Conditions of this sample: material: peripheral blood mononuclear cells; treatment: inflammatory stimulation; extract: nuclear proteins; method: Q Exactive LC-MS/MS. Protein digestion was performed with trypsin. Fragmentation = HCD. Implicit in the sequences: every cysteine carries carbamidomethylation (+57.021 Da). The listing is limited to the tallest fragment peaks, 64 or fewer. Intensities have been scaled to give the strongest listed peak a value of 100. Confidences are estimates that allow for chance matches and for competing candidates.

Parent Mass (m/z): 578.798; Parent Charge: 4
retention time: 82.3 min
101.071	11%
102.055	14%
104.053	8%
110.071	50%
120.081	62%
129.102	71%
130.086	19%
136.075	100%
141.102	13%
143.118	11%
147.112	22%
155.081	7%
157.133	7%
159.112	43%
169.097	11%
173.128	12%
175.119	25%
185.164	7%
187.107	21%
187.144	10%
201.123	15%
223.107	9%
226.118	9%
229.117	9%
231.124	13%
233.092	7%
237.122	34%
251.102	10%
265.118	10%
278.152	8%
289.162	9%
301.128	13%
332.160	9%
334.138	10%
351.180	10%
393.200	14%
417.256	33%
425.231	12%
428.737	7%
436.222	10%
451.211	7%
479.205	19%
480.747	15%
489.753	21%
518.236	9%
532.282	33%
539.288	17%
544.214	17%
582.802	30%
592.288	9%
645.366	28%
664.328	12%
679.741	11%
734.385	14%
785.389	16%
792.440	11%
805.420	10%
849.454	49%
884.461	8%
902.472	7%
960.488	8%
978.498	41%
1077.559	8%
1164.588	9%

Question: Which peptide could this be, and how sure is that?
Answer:
- IKHYAGDVTYSVEGFIDKNR (99%)

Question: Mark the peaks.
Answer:
102.055,imm E
110.071,imm H
120.081,imm F
136.075,imm Y
159.112,int(SV-CO)
169.097,int(SV-H2O)
173.128,int(VT-CO)
175.119,y1+
187.107,int(SV)
201.123,int(VT)
223.107,int(YS-CO)
229.117,int(VE)
233.092,int(YS-H2O)
237.122,int(TY-CO)
251.102,int(YS)
265.118,int(TY)
289.162,y2+
301.128,int(HY)
334.138,int(EGF)
393.200,b7++
417.256,y3+
425.231,y7++
480.747,y8-H2O++
489.753,y8++
532.282,y4+
539.288,y9++
582.802,y10++
645.366,y5+
664.328,y11++
785.389,b7+
792.440,y6+
849.454,y7+
884.461,b8+
960.488,y8-H2O+
978.498,y8+
1077.559,y9+
1164.588,y10+

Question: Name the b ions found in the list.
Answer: b7 and b8.

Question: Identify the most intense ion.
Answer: The annotation at m/z 136.075 is imm Y, which stands for the immonium ion of tyrosine.